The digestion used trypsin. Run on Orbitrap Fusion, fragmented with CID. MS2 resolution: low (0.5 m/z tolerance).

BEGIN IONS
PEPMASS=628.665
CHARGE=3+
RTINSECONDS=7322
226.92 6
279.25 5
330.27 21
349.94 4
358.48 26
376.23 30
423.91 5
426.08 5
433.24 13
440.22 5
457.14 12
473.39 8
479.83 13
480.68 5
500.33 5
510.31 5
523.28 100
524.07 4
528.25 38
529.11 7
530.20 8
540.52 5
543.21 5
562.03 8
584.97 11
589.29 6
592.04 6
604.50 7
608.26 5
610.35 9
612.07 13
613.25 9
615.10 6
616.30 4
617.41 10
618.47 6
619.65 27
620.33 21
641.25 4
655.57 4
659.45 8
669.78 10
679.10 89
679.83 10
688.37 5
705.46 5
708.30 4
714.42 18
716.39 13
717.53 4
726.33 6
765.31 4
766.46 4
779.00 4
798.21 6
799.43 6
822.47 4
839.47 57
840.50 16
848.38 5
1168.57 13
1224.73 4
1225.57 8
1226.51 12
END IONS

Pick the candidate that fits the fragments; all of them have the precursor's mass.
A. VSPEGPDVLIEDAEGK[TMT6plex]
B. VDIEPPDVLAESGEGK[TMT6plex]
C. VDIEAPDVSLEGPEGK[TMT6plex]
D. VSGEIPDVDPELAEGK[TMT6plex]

C, which is VDIEAPDVSLEGPEGK[TMT6plex]. b and y ions matched in the spectrum: 5 for A, 10 for B, 17 for C and 3 for D.

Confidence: 99%
Ion assignments: 376.23 (y1), 433.24 (y2), 659.45 (y4), 330.27 (y4²⁺), 716.39 (y5), 479.83 (y7²⁺), 523.28 (y8²⁺), 679.10 (y11²⁺), 714.42 (y12²⁺), 779.00 (y13²⁺), 457.14 (b4), 528.25 (b5), 839.47 (b8), 1168.57 (b11), 584.97 (b11²⁺), 1225.57 (b12), 726.33 (b14²⁺), 669.78 (y11-H2O²⁺), 510.31 (b5-H2O), 529.11 (b5+i), 840.50 (b8+i)